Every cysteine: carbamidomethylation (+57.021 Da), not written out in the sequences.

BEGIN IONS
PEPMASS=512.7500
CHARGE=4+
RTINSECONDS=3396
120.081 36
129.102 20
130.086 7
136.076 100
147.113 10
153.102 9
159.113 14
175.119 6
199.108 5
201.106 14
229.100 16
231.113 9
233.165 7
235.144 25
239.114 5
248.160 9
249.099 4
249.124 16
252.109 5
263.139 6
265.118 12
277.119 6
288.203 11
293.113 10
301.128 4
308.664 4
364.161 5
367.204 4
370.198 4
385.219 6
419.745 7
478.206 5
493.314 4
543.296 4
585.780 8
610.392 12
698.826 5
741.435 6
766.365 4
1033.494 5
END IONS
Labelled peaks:
m/z 147.113: y1 +K
m/z 248.160: y2 +T
m/z 385.219: y3 +H
m/z 1033.494: y8
m/z 585.780: y9++ +H
m/z 698.826: y11++ +PE
m/z 263.139: b2 +VY
m/z 129.102: y1-H2O
m/z 130.086: y1-NH3
m/z 367.204: y3-H2O
m/z 235.144: a2
m/z 239.114: HT internal
m/z 249.124: EF-CO internal
m/z 252.109: HN internal
m/z 265.118: YE-CO internal
m/z 277.119: EF internal
m/z 293.113: YE internal
m/z 301.128: YH internal
m/z 364.161: PEH internal
m/z 478.206: PEHN internal
m/z 120.081: imm F
m/z 136.076: imm Y
Matches: {"VYEFLPEHNLEEYHTK": "90%"}
Modified residues: none
Molecular formula: C95H134N22O29
Calculated mass: 2046.9687 Da
Mass error: +1.1 ppm
Explained intensity: 69%
From protein: Ribosomal silencing factor RsfS (rsfS, Q73LW7)
Protein positions: 59-74

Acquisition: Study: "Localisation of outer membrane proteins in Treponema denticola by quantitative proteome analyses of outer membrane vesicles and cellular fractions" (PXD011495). Species of origin: Treponema denticola ATCC 35405. Experimental condition: strain: ATCC 35405. Protease: trypsin. Instrument = Q Exactive.